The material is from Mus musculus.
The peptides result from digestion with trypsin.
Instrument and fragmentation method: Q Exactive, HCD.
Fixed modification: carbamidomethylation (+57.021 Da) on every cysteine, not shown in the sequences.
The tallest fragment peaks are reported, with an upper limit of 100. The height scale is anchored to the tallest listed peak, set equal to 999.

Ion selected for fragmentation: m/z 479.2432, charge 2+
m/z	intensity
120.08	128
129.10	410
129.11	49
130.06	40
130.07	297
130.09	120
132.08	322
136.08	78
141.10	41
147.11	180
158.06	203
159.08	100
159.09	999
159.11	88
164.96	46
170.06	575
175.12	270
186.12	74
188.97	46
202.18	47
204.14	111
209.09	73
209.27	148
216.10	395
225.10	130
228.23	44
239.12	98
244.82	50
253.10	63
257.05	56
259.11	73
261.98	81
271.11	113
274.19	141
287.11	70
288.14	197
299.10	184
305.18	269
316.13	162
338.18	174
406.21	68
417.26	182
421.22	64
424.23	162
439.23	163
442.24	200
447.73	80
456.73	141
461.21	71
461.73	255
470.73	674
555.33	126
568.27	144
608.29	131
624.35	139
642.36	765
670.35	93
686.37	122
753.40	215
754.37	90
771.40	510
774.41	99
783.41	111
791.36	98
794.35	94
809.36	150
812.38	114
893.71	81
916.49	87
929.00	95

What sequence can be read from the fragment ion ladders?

Precursor m/z 479.2432, charge 2+, neutral mass 956.472 Da.

y series (read from the C-terminus; start 19.018, water plus a proton):
y1 147.11: +128.09 = K
y2 204.14: +57.03 = G
y3 305.18: +101.04 = T
y4 442.24: +137.06 = H
y5 555.33: +113.09 = L/I
y6 642.36: +87.03 = S
y7 771.40: +129.04 = E
Mass difference, last y ion to MH+: 186.08 = W

The match is the peptide WESLHTGK. Its calculated mass is 956.472 Da. The masses do not tell L from I, so that choice is not read from the ladders.

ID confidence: 0.99
Fragment assignments: y1-H2O at 129.10 | y1-NH3 at 130.09 | y1 at 147.11 | internal-TG at 159.08 | Imm-W at 159.09 | y2-H2O at 186.12 | y2 at 204.14 | internal-HT at 239.12 | a2 at 288.14 | y3 at 305.18 | b2 at 316.13 | internal-SLH at 338.18 | y4-H2O at 424.23 | internal-SLHT at 439.23 | y4 at 442.24 | prec-NH3^2 at 470.73 | y5 at 555.33 | y6-H2O at 624.35 | y6 at 642.36 | y7-H2O at 753.40 | y7-NH3 at 754.37 | y7 at 771.40